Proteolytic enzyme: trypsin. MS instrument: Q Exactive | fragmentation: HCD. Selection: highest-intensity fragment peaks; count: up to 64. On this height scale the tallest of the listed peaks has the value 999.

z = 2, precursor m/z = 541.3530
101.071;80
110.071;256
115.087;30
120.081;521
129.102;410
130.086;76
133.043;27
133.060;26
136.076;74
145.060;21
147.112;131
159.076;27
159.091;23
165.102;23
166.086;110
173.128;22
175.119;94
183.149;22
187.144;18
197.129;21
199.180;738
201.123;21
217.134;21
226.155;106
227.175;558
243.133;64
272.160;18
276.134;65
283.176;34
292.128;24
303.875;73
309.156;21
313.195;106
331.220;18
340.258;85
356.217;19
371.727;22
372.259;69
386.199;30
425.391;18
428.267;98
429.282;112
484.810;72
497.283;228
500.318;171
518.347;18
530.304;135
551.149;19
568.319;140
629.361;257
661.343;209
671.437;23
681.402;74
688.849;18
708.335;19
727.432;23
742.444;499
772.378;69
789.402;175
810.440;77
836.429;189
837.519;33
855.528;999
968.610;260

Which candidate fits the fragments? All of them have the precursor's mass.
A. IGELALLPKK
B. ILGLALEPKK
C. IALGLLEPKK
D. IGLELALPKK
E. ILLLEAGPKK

E fits best.

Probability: 0.99
Annotated peaks: 129.102: y1-H2O, 130.086: y1-NH3, 147.112: y1, 199.180: a2, 226.155: PK internal, 227.175: b2, 243.133: LE internal, 283.176: GPK internal, 340.258: b3, 356.217: LLE internal, 371.727: y7++, 372.259: y3, 428.267: y8++, 429.282: y4, 484.810: y9++, 500.318: y5, 629.361: y6, 742.444: y7, 837.519: y8-H2O, 855.528: y8, 968.610: y9